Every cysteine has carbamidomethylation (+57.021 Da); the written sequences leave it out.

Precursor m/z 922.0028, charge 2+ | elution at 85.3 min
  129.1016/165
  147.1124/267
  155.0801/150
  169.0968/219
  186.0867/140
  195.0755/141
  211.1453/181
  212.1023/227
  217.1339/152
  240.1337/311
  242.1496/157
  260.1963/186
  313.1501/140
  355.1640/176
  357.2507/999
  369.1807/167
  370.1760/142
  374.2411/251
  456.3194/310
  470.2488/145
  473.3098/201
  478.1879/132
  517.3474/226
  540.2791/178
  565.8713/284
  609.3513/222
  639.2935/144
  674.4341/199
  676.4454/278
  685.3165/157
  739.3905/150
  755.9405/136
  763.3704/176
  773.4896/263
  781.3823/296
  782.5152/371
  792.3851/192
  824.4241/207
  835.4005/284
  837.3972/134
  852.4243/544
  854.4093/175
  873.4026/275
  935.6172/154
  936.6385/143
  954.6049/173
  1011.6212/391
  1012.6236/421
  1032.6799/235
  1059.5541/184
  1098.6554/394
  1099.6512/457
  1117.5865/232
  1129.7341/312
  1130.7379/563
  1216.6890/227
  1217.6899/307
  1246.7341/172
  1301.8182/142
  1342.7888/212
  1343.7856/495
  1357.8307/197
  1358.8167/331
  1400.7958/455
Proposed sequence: EVSGAGPFSGTAPVIVNLK
Conf.: 99%
Modifications: none
Formula: C83H135N21O26
Calculated monoisotopic mass: 1841.9887 Da
Backbone bonds with an ion: 9 of 18
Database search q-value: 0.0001
Fragment annotation:
y1-18: 129.1016
y1: 147.1124
y2: 260.1963
b4-18: 355.1640
y3: 374.2411
y4: 473.3098
y7: 782.5152
y9: 954.6049
y10: 1011.6212
y10 iso1: 1012.6236
y11: 1098.6554
y11 iso1: 1099.6512
y13: 1342.7888
Looks chimeric with: NPTPAASAAAPAAEGQGGGGPPPIGVIVPIK [z=3] - b2 212.1023, b3 313.1501, y3 357.2507, y4 456.3194, b9 781.3823, b10 852.4243, y10 1032.6799, y11 1129.7341, y15 1357.8307

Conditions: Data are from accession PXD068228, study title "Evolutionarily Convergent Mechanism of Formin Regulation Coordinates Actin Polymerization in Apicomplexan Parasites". The sample is from Toxoplasma gondii ME49. Digested with trypsin. Instrument = Orbitrap Eclipse.